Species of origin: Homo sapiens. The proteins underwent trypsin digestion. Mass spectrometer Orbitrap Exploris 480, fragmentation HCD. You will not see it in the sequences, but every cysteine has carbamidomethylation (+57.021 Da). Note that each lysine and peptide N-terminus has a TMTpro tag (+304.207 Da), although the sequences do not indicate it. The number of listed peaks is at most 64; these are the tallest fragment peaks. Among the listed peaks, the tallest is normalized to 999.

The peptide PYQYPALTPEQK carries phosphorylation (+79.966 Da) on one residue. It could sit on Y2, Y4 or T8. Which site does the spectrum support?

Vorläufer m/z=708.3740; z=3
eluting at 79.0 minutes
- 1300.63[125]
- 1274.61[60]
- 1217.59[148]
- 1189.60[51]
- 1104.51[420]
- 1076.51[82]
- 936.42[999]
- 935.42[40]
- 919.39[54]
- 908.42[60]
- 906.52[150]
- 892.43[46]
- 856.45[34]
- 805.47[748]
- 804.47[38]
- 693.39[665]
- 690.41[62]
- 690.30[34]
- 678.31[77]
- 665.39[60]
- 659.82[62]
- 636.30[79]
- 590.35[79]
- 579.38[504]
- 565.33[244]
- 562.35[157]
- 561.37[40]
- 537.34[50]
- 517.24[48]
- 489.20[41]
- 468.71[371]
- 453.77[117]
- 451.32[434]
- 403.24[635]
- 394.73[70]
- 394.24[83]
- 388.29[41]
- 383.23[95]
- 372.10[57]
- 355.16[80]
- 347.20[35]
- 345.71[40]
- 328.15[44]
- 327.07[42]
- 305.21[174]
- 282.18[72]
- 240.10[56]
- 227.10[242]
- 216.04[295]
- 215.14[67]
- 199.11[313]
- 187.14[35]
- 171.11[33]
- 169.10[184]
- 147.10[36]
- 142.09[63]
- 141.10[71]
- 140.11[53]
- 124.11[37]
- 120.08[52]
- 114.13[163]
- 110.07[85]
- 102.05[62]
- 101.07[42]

Putting the modification on Y4 matches b2 at 565.33 and b3 at 693.39; putting it on Y2 does not. Putting the modification on Y4 matches y5 at 906.52, b4 at 936.42 and b6 at 1104.51; putting it on T8 does not. The location is Y4: PYQY(+79.97)PALTPEQK.

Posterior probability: 0.99
Assignments: imm(Q) at 101.07 | imm(E) at 102.05 | int(PA-CO) at 141.10 | int(PA) at 169.10 | int(TP-CO) at 171.11 | int(LT-CO) at 187.14 | int(TP) at 199.11 | int(LT) at 215.14 | imm(Y(ph)) at 216.04 | int(PE) at 227.10 | int(PAL) at 282.18 | intact tag at 305.21 | int(TPE) at 328.15 | y3-H2O(2+) at 345.71 | int(PEQ) at 355.16 | int(QY(+79.97)) at 372.10 | int(PALT) at 383.23 | y4-H2O(2+) at 394.24 | y4-NH3(2+) at 394.73 | y4(2+) at 403.24 | y1 at 451.32 | y5(2+) at 453.77 | a2 at 537.34 | y2-H2O at 561.37 | y2-NH3 at 562.35 | b2 at 565.33 | y2 at 579.38 | a3 at 665.39 | y3-H2O at 690.41 | b3 at 693.39 | y4 at 805.47 | y5 at 906.52 | a4 at 908.42 | b4-NH3 at 919.39 | b4 at 936.42 | a6 at 1076.51 | b6 at 1104.51 | a7 at 1189.60 | b7 at 1217.59 | b8-H2O at 1300.63